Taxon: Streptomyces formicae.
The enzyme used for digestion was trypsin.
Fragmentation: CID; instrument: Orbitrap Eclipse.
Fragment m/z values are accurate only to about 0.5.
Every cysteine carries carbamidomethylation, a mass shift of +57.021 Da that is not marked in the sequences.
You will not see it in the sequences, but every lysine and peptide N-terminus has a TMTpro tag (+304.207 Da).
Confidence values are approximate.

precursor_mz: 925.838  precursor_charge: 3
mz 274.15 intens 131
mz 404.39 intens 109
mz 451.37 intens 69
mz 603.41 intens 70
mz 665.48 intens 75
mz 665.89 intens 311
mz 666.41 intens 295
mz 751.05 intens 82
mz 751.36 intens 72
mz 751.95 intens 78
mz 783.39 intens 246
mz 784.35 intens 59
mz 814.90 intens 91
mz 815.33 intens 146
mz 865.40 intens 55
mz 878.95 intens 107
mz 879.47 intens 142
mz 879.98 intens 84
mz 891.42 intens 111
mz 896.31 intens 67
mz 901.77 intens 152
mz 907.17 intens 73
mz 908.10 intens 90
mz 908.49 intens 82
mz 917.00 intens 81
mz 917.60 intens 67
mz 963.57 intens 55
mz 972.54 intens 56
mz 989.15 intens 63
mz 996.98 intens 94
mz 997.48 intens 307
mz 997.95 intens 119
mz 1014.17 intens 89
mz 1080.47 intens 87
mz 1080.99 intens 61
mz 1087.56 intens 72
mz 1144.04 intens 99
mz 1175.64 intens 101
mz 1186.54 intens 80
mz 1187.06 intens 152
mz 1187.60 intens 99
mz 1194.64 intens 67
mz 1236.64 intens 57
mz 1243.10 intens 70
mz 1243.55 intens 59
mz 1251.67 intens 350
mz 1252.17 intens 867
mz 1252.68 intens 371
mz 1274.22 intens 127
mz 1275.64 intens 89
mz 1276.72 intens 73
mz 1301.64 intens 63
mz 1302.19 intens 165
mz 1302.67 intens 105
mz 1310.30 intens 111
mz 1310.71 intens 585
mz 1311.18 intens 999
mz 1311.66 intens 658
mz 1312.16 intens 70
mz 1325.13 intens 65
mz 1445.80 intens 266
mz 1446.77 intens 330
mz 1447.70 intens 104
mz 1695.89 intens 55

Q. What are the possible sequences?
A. VYTDKDGIQQVSTEITDVR (confidence 0.99)

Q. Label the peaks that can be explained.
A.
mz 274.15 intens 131 y2
mz 404.39 intens 109 b1
mz 451.37 intens 69 unassigned
mz 603.41 intens 70 y5
mz 665.48 intens 75 unassigned
mz 665.89 intens 311 b6++
mz 666.41 intens 295 unassigned
mz 751.05 intens 82 b8++
mz 751.36 intens 72 unassigned
mz 751.95 intens 78 unassigned
mz 783.39 intens 246 b4
mz 784.35 intens 59 b4 isotope
mz 814.90 intens 91 b9++
mz 815.33 intens 146 unassigned
mz 865.40 intens 55 unassigned
mz 878.95 intens 107 unassigned
mz 879.47 intens 142 b10++
mz 879.98 intens 84 unassigned
mz 891.42 intens 111 unassigned
mz 896.31 intens 67 unassigned
mz 901.77 intens 152 unassigned
mz 907.17 intens 73 unassigned
mz 908.10 intens 90 unassigned
mz 908.49 intens 82 unassigned
mz 917.00 intens 81 unassigned
mz 917.60 intens 67 unassigned
mz 963.57 intens 55 unassigned
mz 972.54 intens 56 b12++
mz 989.15 intens 63 unassigned
mz 996.98 intens 94 unassigned
mz 997.48 intens 307 y15++
mz 997.95 intens 119 unassigned
mz 1014.17 intens 89 unassigned
mz 1080.47 intens 87 unassigned
mz 1080.99 intens 61 unassigned
mz 1087.56 intens 72 b14++
mz 1144.04 intens 99 b15++
mz 1175.64 intens 101 unassigned
mz 1186.54 intens 80 unassigned
mz 1187.06 intens 152 y18++
mz 1187.60 intens 99 unassigned
mz 1194.64 intens 67 b16++
mz 1236.64 intens 57 unassigned
mz 1243.10 intens 70 unassigned
mz 1243.55 intens 59 unassigned
mz 1251.67 intens 350 b17++
mz 1252.17 intens 867 unassigned
mz 1252.68 intens 371 unassigned
mz 1274.22 intens 127 unassigned
mz 1275.64 intens 89 y11
mz 1276.72 intens 73 y11 isotope
mz 1301.64 intens 63 b18++
mz 1302.19 intens 165 unassigned
mz 1302.67 intens 105 a6
mz 1310.30 intens 111 unassigned
mz 1310.71 intens 585 unassigned
mz 1311.18 intens 999 unassigned
mz 1311.66 intens 658 unassigned
mz 1312.16 intens 70 unassigned
mz 1325.13 intens 65 unassigned
mz 1445.80 intens 266 y13
mz 1446.77 intens 330 unassigned
mz 1447.70 intens 104 unassigned
mz 1695.89 intens 55 unassigned